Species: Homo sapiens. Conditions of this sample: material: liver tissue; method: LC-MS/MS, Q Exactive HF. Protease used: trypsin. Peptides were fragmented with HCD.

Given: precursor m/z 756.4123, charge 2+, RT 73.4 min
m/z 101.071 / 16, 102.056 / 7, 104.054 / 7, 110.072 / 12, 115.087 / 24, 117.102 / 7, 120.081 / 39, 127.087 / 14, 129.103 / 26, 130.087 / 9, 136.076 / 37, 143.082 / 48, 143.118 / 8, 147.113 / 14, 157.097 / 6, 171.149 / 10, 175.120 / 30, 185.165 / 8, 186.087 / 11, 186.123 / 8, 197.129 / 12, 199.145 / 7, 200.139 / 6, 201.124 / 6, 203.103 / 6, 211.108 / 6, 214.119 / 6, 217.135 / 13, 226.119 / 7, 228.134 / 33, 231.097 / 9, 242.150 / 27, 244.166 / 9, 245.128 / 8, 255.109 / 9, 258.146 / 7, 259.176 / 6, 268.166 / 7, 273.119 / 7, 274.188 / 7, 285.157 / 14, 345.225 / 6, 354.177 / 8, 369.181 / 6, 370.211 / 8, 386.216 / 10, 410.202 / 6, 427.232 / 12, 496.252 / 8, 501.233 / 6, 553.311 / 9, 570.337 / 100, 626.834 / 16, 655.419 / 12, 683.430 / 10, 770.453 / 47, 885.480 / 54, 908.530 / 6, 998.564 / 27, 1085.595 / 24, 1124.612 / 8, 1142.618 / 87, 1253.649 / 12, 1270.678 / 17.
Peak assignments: 175.12 is y1; 274.19 is y2; 345.23 is y3; 570.34 is y5; 770.45 is y7; 885.48 is y8; 998.56 is y9; 1085.60 is y10; 1142.62 is y11; 1270.68 is y12; 143.08 is b1; 242.15 is b2; 370.21 is b3; 427.23 is b4; 553.31 is y5-NH3; 1124.61 is y11-H2O; 1253.65 is y12-NH3; 626.83 is y12-H2O 2+; 410.20 is b4-NH3; 496.25 is b5-H2O; 115.09 is a1; 186.09 is int. QG; 200.14 is int. VQ-CO; 201.12 is int. SL; 226.12 is int. PQ; 228.13 is int. VQ; 255.11 is int. QGS-H2O; 258.15 is int. GSL; 273.12 is int. QGS; 285.16 is int. VQG; 101.07 is Q immonium
Best hit: (carb)-VVQGSLDSLPQAVR 0.99
PTMs: carbamylation on the N-terminus | Precursor error: -0.2 ppm | Intensity explained: 66% | Protein match: Phosphoenolpyruvate carboxykinase, cytosolic [GTP] (PCK1, P35558) | Position in protein: 15-28 | Species: Homo sapiens | Observed mass: 1510.810 Da | Residues the ladder does not order: S8-L9, P10-Q11